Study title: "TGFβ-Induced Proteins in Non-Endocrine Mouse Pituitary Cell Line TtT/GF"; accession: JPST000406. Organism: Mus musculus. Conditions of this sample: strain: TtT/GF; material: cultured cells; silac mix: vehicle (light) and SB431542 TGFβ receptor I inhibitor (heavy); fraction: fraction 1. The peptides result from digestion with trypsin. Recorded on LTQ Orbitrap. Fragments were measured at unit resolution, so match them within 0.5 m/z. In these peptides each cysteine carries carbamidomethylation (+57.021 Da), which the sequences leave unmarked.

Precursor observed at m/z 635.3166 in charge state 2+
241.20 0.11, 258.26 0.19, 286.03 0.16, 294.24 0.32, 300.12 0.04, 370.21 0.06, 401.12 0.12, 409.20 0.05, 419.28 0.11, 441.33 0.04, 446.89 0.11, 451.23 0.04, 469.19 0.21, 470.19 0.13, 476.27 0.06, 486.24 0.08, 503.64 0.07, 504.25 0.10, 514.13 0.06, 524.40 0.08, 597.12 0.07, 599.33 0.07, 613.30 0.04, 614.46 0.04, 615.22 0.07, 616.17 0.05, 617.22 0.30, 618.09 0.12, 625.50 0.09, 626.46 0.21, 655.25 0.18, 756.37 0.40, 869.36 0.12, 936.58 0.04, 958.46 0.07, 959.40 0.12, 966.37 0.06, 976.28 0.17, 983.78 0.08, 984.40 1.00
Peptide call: WVDLTMDDIR[+6.0201]
Est. probability: 99%
Modified residues: a heavy SILAC label on R10
Calculated monoisotopic mass: 1268.6167 Da
Precursor error: +1.6 ppm
Bonds covered: 7 of 9
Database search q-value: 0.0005
Protein: Phosphatidylinositol transfer protein alpha isoform (Pitpna, P53810)
Protein positions: 236-245
Neutral mass: 1268.619 Da
Peak annotations:
241.20 0.11 = ?, 258.26 0.19 = ?, 286.03 0.16 = b(2), 294.24 0.32 = y(2), 300.12 0.04 = ?, 370.21 0.06 = ?, 401.12 0.12 = b(3), 409.20 0.05 = y(3), 419.28 0.11 = ?, 441.33 0.04 = ?, 446.89 0.11 = ?, 451.23 0.04 = ?, 469.19 0.21 = ?, 470.19 0.13 = ?, 476.27 0.06 = ?, 486.24 0.08 = a(4), 503.64 0.07 = ?, 504.25 0.10 = ?, 514.13 0.06 = b(4), 524.40 0.08 = y(4), 597.12 0.07 = b(5)-H2O, 599.33 0.07 = ?, 613.30 0.04 = ?, 614.46 0.04 = ?, 615.22 0.07 = b(5), 616.17 0.05 = ?, 617.22 0.30 = ?, 618.09 0.12 = ?, 625.50 0.09 = ?, 626.46 0.21 = precursor-H2O 2+, 655.25 0.18 = y(5), 756.37 0.40 = y(6), 869.36 0.12 = y(7), 936.58 0.04 = ?, 958.46 0.07 = b(8)-H2O, 959.40 0.12 = ?, 966.37 0.06 = y(8)-H2O, 976.28 0.17 = b(8), 983.78 0.08 = ?, 984.40 1.00 = y(8)